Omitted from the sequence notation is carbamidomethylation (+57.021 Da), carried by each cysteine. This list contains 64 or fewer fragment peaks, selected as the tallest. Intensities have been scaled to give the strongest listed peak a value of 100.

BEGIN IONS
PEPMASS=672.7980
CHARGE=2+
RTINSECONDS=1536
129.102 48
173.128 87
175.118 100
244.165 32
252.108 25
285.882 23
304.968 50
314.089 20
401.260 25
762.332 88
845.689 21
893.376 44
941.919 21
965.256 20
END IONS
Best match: SLGGHMTMMHSR
Conf.: 90%
PTMs: none
Calculated monoisotopic mass: 1343.5897 Da
Precursor error: -6.1 ppm
Bond coverage: 3 of 11
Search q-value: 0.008
Observed mass: 1343.581 Da
Order taken from the database: S1-H5, T7-S11
Matched peaks: {"173.128": "a2", "175.118": "y1", "252.108": "int GGH", "762.332": "y6", "893.376": "y7"}

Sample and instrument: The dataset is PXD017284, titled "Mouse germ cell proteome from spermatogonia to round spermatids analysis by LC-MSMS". Taxon: Mus musculus. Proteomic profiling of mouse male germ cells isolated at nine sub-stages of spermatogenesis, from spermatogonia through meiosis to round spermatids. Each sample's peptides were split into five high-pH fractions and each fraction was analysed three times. Recorded for this sample: material: male germ cells; fraction: fraction 5. Peptides were produced with trypsin as the protease. Fragmentation by HCD; spectra measured on Q Exactive HF.